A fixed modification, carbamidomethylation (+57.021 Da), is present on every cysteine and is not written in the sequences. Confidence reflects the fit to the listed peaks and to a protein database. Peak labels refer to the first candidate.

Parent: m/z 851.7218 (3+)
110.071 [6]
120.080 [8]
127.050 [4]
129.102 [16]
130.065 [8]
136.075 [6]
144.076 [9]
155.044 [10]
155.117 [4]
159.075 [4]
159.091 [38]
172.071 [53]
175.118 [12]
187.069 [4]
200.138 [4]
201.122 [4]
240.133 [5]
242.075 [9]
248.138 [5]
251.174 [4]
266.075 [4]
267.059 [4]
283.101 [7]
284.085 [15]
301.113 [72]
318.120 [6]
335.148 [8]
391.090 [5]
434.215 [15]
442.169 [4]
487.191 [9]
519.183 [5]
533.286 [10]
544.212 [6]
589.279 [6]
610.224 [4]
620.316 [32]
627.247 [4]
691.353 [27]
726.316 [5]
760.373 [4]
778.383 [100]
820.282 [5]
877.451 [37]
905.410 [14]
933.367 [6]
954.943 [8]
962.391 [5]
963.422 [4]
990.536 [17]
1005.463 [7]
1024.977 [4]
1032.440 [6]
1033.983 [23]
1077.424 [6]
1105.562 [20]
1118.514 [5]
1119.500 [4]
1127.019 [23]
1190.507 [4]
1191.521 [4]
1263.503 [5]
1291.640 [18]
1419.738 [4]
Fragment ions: 778.383: y7 | 301.113: b3 | 172.071: b2 | 159.091: immonium W | 877.451: y8 | 620.316: y5 | 691.353: y6 | 1127.019: y19^2 | 1033.983: y18^2 | 1105.562: y10 | 1291.640: y11 | 990.536: y9 | 284.085: b3-NH3 | 434.215: y3 | 905.410: y15^2 | 175.118: y1 | 533.286: y4 | 155.044: b2-NH3 | 144.076: a2 | 487.191: b4 | 954.943: y16^2 | 335.148: y2 | 1005.463: y17^2 | 283.101: b3-H2O | 318.120: y2-NH3 | 544.212: b5 | 391.090: int. CDD | 1118.514: y19-NH3^2 | 726.316: b7-H2O | 519.183: int. CDDK | 201.122: int. TV | 627.247: b6-H2O | 1024.977: y18-H2O^2 | 1419.738: y12 | 187.069: int. GE | 159.075: int. GT | 760.373: y7-H2O
Matches:
* NGEWGTVCDDKWDLVSASVVCR (0.99)
Mods: only the fixed ones
Formula: C108H165N31O37S2
Monoisotopic mass: 2552.1424 Da
Mass error: +0.5 ppm
Intensity explained: 81%
Bond coverage: 18 of 21
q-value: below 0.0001
Species: Homo sapiens
Measured neutral mass: 2552.144 Da

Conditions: The sample derives from Homo sapiens. Sample details: strain: LN308 glioblastoma cell line; material: conditioned medium (secretome); medium: serum-free DMEM; extract: ethanol-precipitated proteins, tryptic digest. Protease used: trypsin. Fragmentation was carried out by HCD, with Q Exactive as the instrument.